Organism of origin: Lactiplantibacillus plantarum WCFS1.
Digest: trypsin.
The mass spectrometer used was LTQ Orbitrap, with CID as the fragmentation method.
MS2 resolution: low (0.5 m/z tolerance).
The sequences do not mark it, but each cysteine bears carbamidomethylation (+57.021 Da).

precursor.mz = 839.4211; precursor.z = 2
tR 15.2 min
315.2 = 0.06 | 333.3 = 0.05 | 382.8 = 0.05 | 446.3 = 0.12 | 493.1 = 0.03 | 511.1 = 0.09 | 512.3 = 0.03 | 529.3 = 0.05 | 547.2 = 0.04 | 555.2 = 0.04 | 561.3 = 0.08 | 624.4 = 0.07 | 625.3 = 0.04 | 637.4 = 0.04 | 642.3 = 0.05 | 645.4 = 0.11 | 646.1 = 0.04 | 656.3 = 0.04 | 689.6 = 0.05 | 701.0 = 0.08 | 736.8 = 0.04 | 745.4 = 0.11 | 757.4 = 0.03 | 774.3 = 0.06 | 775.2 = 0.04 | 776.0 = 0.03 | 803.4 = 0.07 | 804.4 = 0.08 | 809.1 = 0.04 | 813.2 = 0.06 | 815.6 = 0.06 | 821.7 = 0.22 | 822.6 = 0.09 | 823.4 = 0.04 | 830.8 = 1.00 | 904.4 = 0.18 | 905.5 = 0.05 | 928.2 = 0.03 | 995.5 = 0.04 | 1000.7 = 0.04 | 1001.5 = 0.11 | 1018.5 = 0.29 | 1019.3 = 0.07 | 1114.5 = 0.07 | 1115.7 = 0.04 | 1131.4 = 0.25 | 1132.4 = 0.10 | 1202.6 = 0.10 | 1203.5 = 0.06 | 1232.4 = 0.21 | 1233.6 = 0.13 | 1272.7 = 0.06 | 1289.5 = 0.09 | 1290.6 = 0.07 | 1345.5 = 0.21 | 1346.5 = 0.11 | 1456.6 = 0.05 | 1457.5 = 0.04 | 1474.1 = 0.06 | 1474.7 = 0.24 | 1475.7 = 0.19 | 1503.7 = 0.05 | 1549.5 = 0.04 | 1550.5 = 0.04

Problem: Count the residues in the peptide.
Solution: Length: 16 residues.

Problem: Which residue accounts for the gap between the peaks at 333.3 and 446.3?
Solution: The residue mass of leucine or isoleucine (L/I) is 113.1, which matches the gap of 113.0.

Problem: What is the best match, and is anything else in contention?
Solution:
1) STAESALNTNKDIEGK, 99%

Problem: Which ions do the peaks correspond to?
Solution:
mz,ion
333.3,y3+
446.3,y4+
561.3,y5+
803.4,y7+
904.4,y8+
1018.5,y9+
1131.4,y10+
1202.6,y11+
1289.5,y12+
645.4,y12++
745.4,y14++
547.2,b6+
774.3,b8+
1232.4,b12+
1345.5,b13+
1474.7,b14+
315.2,y3-H2O+
1001.5,y9-NH3+
1114.5,y10-NH3+
1272.7,y12-NH3+
701.0,y13-H2O++
529.3,b6-H2O+
642.3,b7-H2O+
1456.6,b14-H2O+
1503.7,a15+
905.5,y8+ 13C
1132.4,y10+ 13C
1203.5,y11+ 13C
1233.6,b12+ 13C
1290.6,y12+ 13C
1346.5,b13+ 13C
1475.7,b14+ 13C